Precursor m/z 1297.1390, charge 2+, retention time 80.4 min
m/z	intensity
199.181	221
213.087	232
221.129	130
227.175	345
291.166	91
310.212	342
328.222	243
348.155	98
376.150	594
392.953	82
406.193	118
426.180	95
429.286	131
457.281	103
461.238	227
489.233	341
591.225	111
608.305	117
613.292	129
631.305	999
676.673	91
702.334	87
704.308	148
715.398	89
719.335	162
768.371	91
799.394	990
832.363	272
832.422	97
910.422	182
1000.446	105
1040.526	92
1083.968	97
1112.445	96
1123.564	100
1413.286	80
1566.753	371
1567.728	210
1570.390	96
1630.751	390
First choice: LLTFPDYLPC[Carbamidomethyl]SVM[Oxidation]LQPAPQDSGK (highly likely, 90%)
Chemical formula: C116H181N27O36S2
Precursor mass error: +1.2 ppm
Protein: S-arrestin (SAG, P10523)
Fragment assignments: 291.17: y3; 406.19: y4; 631.31: y6; 799.39: y8; 1630.75: y15; 227.18: b2; 328.22: b3; 613.29: y6-H2O; 910.42: y9-NH3; 1566.75: y15-CH4SO; 310.21: b3-H2O; 457.28: b4-H2O; 832.42: b7-H2O; 199.18: a2; 213.09: internal-PD; 376.15: internal-PDY; 489.23: internal-PDYL; 591.23: internal-PC[Carbamidomethyl]SVM[Oxidation]; 704.31: internal-PC[Carbamidomethyl]SVM[Oxidation]L

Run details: This sample is of Homo sapiens origin. Experimental condition: clinical group: histologically normal; time: adult; material: retina; extract: basic reversed-phase peptide fractionation; method: basic reversed-phase fractionation, LTQ Orbitrap Elite; fraction: 07. For these spectra the fragmentation method was HCD.